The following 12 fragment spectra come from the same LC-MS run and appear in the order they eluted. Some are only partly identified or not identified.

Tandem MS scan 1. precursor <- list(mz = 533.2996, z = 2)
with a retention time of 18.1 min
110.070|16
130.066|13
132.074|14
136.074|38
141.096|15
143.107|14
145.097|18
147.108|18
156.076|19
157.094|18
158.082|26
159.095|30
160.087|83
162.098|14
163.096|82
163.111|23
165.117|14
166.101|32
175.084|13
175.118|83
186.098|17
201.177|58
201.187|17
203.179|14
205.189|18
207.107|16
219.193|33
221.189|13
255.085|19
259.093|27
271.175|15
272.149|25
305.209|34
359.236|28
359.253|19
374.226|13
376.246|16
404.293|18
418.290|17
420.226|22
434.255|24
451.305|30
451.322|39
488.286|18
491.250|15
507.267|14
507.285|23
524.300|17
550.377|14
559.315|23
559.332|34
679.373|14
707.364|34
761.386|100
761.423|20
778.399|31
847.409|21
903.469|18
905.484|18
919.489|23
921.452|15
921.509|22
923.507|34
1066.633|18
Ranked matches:
#1 [+304.2054]-AMEAALR: 0.60
Assignments:
- 175.118: y1
- 271.175: y2-NH3
- 305.209: cleaved tag
- 359.236: y3
- 376.246: b1
- 507.285: b2
- 524.300: precursor-H2O 2+
- 559.315: y5
- 679.373: a4
- 707.364: b4
- 778.399: b5

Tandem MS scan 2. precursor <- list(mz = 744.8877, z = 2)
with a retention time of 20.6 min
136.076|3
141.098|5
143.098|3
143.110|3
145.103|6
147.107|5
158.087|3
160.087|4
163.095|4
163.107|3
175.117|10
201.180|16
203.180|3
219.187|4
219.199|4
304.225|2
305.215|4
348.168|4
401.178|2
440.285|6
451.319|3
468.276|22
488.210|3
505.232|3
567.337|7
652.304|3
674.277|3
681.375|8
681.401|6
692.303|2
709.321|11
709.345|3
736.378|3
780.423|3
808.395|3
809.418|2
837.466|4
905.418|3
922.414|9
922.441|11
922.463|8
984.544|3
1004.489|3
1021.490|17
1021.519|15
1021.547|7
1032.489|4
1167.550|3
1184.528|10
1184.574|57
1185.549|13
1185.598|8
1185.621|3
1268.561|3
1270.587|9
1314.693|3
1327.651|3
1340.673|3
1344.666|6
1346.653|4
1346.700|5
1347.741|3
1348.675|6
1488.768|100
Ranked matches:
#1 [+304.2054]-YVNVGFSGGER: 0.99
PTMs: an iTRAQ 8-plex tag on the N-terminus | Molecular formula: C59[13C]7H101N18[15N]O20 | Theoretical neutral mass: 1487.7675 Da | Mass error: -4.5 ppm | Intensity explained: 46% | Backbone bonds with an ion: 8 of 10
Assignments:
- 136.076: imm(Y)
- 175.117: y1
- 401.178: y4-NH3
- 440.285: a1
- 468.276: b1
- 488.210: y5-NH3
- 505.232: y5
- 567.337: b2
- 652.304: y6
- 681.375: b3
- 692.303: y7-NH3
- 709.321: y7
- 736.378: precursor-NH3 2+
- 808.395: y8
- 837.466: b5
- 905.418: y9-NH3
- 922.441: y9
- 984.544: b6
- 1004.489: y10-NH3
- 1021.519: y10
- 1185.621: b9
- 1488.768: precursor

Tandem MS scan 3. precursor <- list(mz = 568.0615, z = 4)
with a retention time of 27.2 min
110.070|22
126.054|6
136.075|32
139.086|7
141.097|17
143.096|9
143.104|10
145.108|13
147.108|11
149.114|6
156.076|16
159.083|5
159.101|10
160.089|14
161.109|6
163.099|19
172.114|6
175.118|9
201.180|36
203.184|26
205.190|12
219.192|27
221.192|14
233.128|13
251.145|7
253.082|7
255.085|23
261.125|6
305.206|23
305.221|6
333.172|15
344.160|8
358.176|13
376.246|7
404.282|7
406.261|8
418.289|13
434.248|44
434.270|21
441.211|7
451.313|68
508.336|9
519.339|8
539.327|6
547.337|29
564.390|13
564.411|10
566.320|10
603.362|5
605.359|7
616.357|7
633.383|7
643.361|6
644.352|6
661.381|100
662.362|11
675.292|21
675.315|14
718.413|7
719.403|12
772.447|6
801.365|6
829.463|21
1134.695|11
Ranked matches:
#1 [+304.2054]-ELNPAPPYTTDAMLK[+304.2054]: 0.90
PTMs: an iTRAQ 8-plex tag on the N-terminus and an iTRAQ 8-plex tag on K15 | Molecular formula: C88[13C]14H165N23[15N]2O30S | Theoretical neutral mass: 2268.2285 Da | Mass error: -5.1 ppm | Intensity explained: 39% | Backbone bonds with an ion: 6 of 14
Assignments:
- 136.075: imm(Y)
- 358.176: int(PPY)
- 406.261: a1
- 434.248: b1
- 451.313: y1
- 519.339: a2
- 547.337: b2
- 564.411: y2
- 633.383: a3
- 643.361: b3-H2O
- 644.352: b3-NH3
- 661.381: b3
- 675.292: int(PPYTTD)
- 829.463: b5

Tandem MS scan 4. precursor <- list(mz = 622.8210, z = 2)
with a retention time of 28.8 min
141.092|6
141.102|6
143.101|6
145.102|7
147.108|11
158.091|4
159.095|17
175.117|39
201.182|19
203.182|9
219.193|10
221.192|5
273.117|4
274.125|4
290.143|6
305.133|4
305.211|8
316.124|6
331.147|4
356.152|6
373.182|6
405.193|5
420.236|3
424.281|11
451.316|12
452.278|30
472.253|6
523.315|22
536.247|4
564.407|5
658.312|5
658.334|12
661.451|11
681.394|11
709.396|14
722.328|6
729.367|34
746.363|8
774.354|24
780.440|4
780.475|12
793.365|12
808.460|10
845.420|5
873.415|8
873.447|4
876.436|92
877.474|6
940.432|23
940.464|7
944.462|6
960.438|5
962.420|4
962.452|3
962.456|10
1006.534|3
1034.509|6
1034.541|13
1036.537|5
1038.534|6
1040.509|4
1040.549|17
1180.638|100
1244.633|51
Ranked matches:
#1 [+304.2054]-FAWVM[+15.9949]DR: 0.99
PTMs: an iTRAQ 8-plex tag on the N-terminus and oxidation on M5 | Molecular formula: C50[13C]7H85N14[15N]O14S | Theoretical neutral mass: 1243.6326 Da | Mass error: -4.2 ppm | Intensity explained: 33% | Backbone bonds with an ion: 6 of 6
Assignments:
- 158.091: y1-NH3
- 175.117: y1
- 273.117: y2-NH3
- 290.143: y2
- 305.211: cleaved tag
- 373.182: y3-CH4SO
- 424.281: a1
- 452.278: b1
- 523.315: b2
- 536.247: y4
- 681.394: a3
- 709.396: b3
- 722.328: y5
- 729.367: y6-CH4SO
- 793.365: y6
- 808.460: b4
- 1244.633: precursor

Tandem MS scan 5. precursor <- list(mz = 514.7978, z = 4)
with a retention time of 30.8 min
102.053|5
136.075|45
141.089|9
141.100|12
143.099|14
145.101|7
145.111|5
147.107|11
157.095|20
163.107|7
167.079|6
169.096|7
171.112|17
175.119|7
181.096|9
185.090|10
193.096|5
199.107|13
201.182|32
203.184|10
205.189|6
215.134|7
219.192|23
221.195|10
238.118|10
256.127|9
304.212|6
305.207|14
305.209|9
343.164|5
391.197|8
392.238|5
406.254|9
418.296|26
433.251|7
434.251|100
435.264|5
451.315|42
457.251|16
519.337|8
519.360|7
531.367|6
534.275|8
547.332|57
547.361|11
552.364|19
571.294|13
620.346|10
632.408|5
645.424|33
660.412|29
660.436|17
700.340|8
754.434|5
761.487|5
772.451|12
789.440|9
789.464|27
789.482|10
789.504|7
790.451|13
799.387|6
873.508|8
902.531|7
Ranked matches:
#1 [+304.2054]-EILEIPSPTGYTK[+304.2054]: 0.99
PTMs: an iTRAQ 8-plex tag on the N-terminus and an iTRAQ 8-plex tag on K13 | Molecular formula: C80[13C]14H154N20[15N]2O28 | Theoretical neutral mass: 2055.1713 Da | Mass error: -4.5 ppm | Intensity explained: 44% | Backbone bonds with an ion: 9 of 12
Assignments:
- 102.053: imm(E)
- 136.075: imm(Y)
- 238.118: int(PTG-H2O)
- 256.127: int(PTG)
- 305.209: cleaved tag
- 406.254: a1
- 434.251: b1
- 451.315: y1
- 519.337: a2
- 547.332: b2
- 552.364: y2
- 660.412: b3
- 754.434: y4-H2O
- 772.451: y4
- 789.464: b4
- 873.508: y5
- 902.531: b5

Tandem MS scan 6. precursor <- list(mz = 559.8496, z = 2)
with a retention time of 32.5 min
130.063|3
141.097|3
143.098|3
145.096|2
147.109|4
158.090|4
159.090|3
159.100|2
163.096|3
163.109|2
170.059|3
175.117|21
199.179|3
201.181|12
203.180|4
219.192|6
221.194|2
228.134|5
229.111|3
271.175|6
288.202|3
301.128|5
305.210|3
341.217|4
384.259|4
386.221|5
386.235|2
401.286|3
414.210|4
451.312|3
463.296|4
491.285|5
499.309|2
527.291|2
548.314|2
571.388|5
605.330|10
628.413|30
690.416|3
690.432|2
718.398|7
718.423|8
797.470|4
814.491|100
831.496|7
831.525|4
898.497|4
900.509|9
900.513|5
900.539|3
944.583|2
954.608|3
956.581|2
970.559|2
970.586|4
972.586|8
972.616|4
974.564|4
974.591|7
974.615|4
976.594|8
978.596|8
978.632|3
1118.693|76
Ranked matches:
#1 [+304.2054]-WGGILIR: 0.99
PTMs: an iTRAQ 8-plex tag on the N-terminus | Molecular formula: C46[13C]7H87N14[15N]O11 | Theoretical neutral mass: 1117.6915 Da | Mass error: -6.1 ppm | Intensity explained: 43% | Backbone bonds with an ion: 6 of 6
Assignments:
- 158.090: y1-NH3
- 159.090: imm(W)
- 175.117: y1
- 228.134: int(GGI)
- 271.175: y2-NH3
- 288.202: y2
- 305.210: cleaved tag
- 341.217: int(GGIL)
- 384.259: y3-NH3
- 401.286: y3
- 463.296: a1
- 491.285: b1
- 548.314: b2
- 571.388: y5
- 605.330: b3
- 628.413: y6
- 690.416: a4
- 718.423: b4
- 831.496: b5
- 944.583: b6
- 1118.693: precursor

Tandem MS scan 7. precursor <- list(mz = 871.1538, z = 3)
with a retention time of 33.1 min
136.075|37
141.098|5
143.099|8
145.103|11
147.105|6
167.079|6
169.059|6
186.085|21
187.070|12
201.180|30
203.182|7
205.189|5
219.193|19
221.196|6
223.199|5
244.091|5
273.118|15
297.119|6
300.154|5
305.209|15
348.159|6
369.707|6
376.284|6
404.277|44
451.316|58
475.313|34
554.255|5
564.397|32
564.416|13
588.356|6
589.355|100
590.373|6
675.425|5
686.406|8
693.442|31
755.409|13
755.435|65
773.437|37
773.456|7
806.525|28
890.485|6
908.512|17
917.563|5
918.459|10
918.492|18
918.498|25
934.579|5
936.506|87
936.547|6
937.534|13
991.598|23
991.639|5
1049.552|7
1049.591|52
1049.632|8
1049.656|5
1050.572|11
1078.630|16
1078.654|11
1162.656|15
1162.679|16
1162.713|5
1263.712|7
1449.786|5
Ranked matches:
#1 [+304.2054]-VANPSYILGEGQSGQLELK[+304.2054]: 0.99
PTMs: an iTRAQ 8-plex tag on the N-terminus and an iTRAQ 8-plex tag on K19 | Molecular formula: C102[13C]14H191N29[15N]2O36 | Theoretical neutral mass: 2610.4478 Da | Mass error: -3.2 ppm | Intensity explained: 74% | Backbone bonds with an ion: 16 of 18
Assignments:
- 136.075: imm(Y)
- 169.059: int(GE-H2O)
- 186.085: int(AN)
- 187.070: int(GE)
- 244.091: int(GEG)
- 273.118: int(GQS)
- 300.154: int(LGE)
- 305.209: cleaved tag
- 376.284: a1
- 404.277: b1
- 451.316: y1
- 475.313: b2
- 564.397: y2
- 589.355: b3
- 675.425: y3-H2O
- 686.406: b4
- 693.442: y3
- 755.435: b5-H2O
- 773.437: b5
- 806.525: y4
- 908.512: a6
- 917.563: y5-NH3
- 918.498: b6-H2O
- 934.579: y5
- 936.506: b6
- 991.598: y6
- 1049.591: b7
- 1078.630: y7
- 1162.679: b8
- 1263.712: y9
- 1449.786: y11

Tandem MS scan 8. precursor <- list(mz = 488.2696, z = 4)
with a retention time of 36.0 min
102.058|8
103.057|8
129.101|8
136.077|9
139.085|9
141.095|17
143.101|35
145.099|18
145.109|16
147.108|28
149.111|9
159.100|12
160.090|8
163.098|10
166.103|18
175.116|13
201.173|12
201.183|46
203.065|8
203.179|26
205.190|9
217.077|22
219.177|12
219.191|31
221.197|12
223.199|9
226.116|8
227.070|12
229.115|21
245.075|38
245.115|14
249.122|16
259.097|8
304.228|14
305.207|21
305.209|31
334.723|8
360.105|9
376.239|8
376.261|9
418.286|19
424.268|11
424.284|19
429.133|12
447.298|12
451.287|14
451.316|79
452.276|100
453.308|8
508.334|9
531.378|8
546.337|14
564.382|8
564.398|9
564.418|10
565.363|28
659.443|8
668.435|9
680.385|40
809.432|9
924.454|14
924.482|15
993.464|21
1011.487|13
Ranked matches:
#1 [+304.2054]-FIDEDSVEFLK[+304.2054]: 0.99
PTMs: an iTRAQ 8-plex tag on the N-terminus and an iTRAQ 8-plex tag on K11 | Molecular formula: C76[13C]14H140N18[15N]2O27 | Theoretical neutral mass: 1949.0607 Da | Mass error: -5.8 ppm | Intensity explained: 32% | Backbone bonds with an ion: 8 of 10
Assignments:
- 305.209: cleaved tag
- 424.284: a1
- 451.316: y1
- 452.276: b1
- 564.398: y2
- 565.363: b2
- 680.385: b3
- 809.432: b4
- 924.454: b5
- 993.464: b6-H2O
- 1011.487: b6

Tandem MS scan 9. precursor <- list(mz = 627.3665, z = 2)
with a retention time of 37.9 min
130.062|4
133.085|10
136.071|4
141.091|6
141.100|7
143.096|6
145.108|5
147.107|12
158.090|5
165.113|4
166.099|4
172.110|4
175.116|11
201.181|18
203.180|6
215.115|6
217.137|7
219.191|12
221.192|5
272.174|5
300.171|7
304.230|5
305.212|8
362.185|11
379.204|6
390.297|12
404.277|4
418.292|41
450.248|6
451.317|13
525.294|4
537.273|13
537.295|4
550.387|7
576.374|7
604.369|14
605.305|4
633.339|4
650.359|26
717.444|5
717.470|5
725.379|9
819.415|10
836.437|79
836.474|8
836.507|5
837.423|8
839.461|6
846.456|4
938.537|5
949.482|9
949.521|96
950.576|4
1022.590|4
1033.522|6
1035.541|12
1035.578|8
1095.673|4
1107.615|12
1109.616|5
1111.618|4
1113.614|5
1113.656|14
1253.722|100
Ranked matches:
#1 [+304.2054]-LWISAFGR: 0.99
PTMs: an iTRAQ 8-plex tag on the N-terminus | Molecular formula: C53[13C]7H92N15[15N]O13 | Theoretical neutral mass: 1252.7235 Da | Mass error: -4.0 ppm | Intensity explained: 48% | Backbone bonds with an ion: 7 of 7
Assignments:
- 158.090: y1-NH3
- 175.116: y1
- 215.115: y2-NH3
- 305.212: cleaved tag
- 362.185: y3-NH3
- 379.204: y3
- 390.297: a1
- 418.292: b1
- 450.248: y4
- 537.273: y5
- 576.374: a2
- 604.369: b2
- 633.339: y6-NH3
- 650.359: y6
- 717.470: b3
- 819.415: y7-NH3
- 836.437: y7
- 1022.590: b6
- 1253.722: precursor

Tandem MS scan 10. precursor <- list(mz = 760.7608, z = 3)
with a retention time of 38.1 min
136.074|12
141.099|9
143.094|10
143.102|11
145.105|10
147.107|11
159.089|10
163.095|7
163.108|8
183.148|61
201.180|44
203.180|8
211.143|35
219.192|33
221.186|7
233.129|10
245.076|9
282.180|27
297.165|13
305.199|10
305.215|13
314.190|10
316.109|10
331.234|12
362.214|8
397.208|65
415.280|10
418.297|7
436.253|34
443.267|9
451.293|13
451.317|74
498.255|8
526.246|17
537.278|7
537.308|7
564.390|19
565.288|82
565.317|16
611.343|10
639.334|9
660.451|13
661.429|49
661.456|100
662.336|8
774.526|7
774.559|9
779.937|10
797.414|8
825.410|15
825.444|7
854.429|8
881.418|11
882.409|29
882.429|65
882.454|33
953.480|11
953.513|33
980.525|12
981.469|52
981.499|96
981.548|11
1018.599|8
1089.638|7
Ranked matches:
#1 [+304.2054]-MEPYGVPLADELPIK[+304.2054]: 0.99
PTMs: an iTRAQ 8-plex tag on the N-terminus and an iTRAQ 8-plex tag on K15 | Molecular formula: C91[13C]14H170N22[15N]2O29S | Theoretical neutral mass: 2279.2697 Da | Mass error: -4.0 ppm | Intensity explained: 48% | Backbone bonds with an ion: 11 of 14
Assignments:
- 136.074: imm(Y)
- 282.180: int(PLA)
- 331.234: y3 2+
- 397.208: int(PLAD)
- 436.253: b1
- 451.317: y1
- 526.246: int(PLADE)
- 537.308: a2
- 565.288: b2
- 639.334: int(PLADEL)
- 661.456: y3
- 662.336: b3
- 774.526: y4
- 797.414: a4
- 825.410: b4
- 854.429: a5
- 882.429: b5
- 981.499: b6
- 1018.599: y6
- 1089.638: y7

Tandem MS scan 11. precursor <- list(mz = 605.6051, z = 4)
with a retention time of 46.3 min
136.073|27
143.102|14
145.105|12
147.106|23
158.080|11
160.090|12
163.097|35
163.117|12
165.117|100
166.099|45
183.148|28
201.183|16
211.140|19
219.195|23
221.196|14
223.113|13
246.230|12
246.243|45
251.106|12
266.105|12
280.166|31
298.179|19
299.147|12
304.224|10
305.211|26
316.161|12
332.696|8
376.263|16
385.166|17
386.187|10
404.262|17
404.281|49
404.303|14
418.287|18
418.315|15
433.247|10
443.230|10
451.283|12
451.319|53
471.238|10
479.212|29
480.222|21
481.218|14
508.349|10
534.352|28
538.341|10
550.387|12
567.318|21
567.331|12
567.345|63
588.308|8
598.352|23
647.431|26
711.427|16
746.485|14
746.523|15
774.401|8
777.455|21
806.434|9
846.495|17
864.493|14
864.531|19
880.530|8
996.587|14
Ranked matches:
#1 [+304.2054]-VYPLSIATPLSYVLM[+15.9949]K[+304.2054]: 0.90
PTMs: an iTRAQ 8-plex tag on the N-terminus, oxidation on M15 and an iTRAQ 8-plex tag on K16 | Molecular formula: C100[13C]14H187N23[15N]2O29S | Theoretical neutral mass: 2418.4058 Da | Mass error: -6.0 ppm | Intensity explained: 24% | Backbone bonds with an ion: 5 of 15
Assignments:
- 136.073: imm(Y)
- 305.211: cleaved tag
- 404.281: b1
- 451.319: y1
- 534.352: y2-CH4SO
- 567.345: b2
- 598.352: y2
- 711.427: y3
- 846.495: b5-H2O

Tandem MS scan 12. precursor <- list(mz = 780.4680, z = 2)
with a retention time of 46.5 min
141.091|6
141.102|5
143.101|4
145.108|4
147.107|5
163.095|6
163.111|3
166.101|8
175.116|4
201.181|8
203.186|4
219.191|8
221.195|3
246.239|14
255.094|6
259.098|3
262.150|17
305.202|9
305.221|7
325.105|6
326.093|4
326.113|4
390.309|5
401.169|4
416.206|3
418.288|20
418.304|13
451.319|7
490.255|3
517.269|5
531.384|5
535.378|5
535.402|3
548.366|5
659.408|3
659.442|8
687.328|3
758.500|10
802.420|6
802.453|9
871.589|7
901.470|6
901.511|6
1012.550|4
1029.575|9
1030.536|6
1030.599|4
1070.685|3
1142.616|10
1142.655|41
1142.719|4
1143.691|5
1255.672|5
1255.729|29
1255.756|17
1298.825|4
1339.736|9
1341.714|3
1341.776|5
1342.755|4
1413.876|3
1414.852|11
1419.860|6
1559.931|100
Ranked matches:
#1 [+304.2054]-ILQVLQAVESR: 0.99
PTMs: an iTRAQ 8-plex tag on the N-terminus | Molecular formula: C62[13C]7H122N19[15N]O20 | Theoretical neutral mass: 1558.9349 Da | Mass error: -8.6 ppm | Intensity explained: 26% | Backbone bonds with an ion: 8 of 10
Assignments:
- 175.116: y1
- 262.150: y2
- 390.309: a1
- 418.304: b1
- 490.255: y4
- 531.384: b2
- 659.442: b3
- 758.500: b4
- 802.453: y7
- 871.589: b5
- 901.511: y8
- 1012.550: y9-NH3
- 1029.575: y9
- 1070.685: b7
- 1142.655: y10

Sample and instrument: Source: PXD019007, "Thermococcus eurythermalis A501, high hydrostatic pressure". Biological source: Thermococcus eurythermalis. Cells lysed in urea/thiourea/CHAPS, reduced, alkylated, acetone precipitated, trypsin digested, 8-plex iTRAQ labelled, pooled, SCX fractionated into 20 fractions; nano-LC C18 35 min gradient, TripleTOF 5600 IDA. Sample details: strain: A501; material: cells; medium: Thermococcales rich medium; genome: CP008887-CP008888. Proteins were proteolysed with trypsin. Mass spectrometer: TripleTOF 5600.